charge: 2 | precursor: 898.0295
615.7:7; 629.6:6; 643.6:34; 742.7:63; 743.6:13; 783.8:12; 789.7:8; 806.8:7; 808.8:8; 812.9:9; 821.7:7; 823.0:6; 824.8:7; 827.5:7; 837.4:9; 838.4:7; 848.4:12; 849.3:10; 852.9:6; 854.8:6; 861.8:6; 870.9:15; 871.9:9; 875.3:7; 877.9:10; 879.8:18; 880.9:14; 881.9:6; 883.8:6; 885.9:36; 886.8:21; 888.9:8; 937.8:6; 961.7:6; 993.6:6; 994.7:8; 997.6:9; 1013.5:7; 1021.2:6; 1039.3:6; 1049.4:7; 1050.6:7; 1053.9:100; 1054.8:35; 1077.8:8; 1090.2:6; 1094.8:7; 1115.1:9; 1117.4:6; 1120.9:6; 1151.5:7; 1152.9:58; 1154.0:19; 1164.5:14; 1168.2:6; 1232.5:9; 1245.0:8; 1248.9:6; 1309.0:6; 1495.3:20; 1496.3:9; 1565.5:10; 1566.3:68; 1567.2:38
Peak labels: 885.9 = y8 | 1053.9 = y10 +PA | 1152.9 = y11 +V | 1309.0 = y13 +GV | 643.6 = b6 | 742.7 = b7 +V | 1120.9 = b11 | 1248.9 = b12 +Q | 1495.3 = b14 +FV | 1566.3 = b15 +A | 821.7 = b8-18 | 615.7 = a6 | 743.6 = b7 isotope | 886.8 = y8 isotope | 1054.8 = y10 isotope | 1154.0 = y11 isotope | 1496.3 = b14 isotope | 1567.2 = b15 isotope
Peptide call: FILLGVVPAPLQFVAPN (probable, 95%)
Modifications: none | Chemical formula: C89H139N19O20 | Theoretical neutral mass: 1794.0444 Da | Share of listed intensity explained: 59% | Bond coverage: 8 of 16 | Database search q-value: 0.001 | From protein: Enoyl reductase (ER) domain-containing protein (SELMODRAFT_187673, D8TEG6) | Protein's organism: Selaginella moellendorffii | Residues the ladder does not order: F1-L4, G5-V6, P8-A9, P10-L11, F13-V14, P16-N17

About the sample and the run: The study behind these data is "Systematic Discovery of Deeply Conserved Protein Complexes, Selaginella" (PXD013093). This sample is of Selaginella moellendorffii origin. Conditions of this sample: run type: fraction series; material: green tissue; extract: native protein extract, size exclusion chromatography; fraction: SEC fraction 23. The digestion used trypsin. Which instrument? Orbitrap Fusion Lumos. Fragments were measured at unit resolution, so match them within 0.5 m/z.